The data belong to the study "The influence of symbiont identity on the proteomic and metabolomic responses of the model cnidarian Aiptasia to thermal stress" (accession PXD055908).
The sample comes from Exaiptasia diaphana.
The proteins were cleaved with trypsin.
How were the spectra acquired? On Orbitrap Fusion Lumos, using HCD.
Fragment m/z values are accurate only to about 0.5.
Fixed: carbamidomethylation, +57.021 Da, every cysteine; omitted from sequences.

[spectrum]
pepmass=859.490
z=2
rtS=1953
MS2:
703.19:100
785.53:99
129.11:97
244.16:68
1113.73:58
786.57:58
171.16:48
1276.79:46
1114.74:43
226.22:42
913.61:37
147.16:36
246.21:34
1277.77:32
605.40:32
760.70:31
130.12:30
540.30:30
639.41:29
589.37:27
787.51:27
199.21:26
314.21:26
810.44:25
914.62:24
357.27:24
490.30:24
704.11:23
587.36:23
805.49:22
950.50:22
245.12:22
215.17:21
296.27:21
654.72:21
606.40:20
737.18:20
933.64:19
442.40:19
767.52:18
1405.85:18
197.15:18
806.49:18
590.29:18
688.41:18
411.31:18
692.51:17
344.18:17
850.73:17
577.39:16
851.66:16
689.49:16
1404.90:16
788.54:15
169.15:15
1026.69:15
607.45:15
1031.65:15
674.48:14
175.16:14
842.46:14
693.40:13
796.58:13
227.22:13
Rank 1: VVDKYSLKPVVDEVK
Reliability: very strong
Other contenders: none found
PTMs: none
Calculated monoisotopic mass: 1716.9662 Da
Matched intensity: 64%
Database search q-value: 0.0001
Species: Exaiptasia diaphana
Precursor neutral mass: 1716.965 Da
Annotated peaks:
703.19  y12^2+
785.53  y7
129.11  y1-H2O
1113.73  y10
786.57  y7 M+1
171.16  a2
1276.79  y11
1114.74  y10 M+1
913.61  y8
147.16  y1
246.21  y2
1277.77  y11 M+1
605.40  b5
760.70  y13^2+
589.37  y5
199.21  b2
314.21  b3
914.62  y8 M+1
357.27  y3-H2O
490.30  y4
587.36  b5-H2O
805.49  b7
296.27  b3-H2O
737.18  b13^2+
933.64  b8
442.40  b4
767.52  y7-H2O
688.41  y6
692.51  b6
850.73  p-H2O^2+
577.39  a5
1404.90  y12
1026.69  y9
674.48  b6-H2O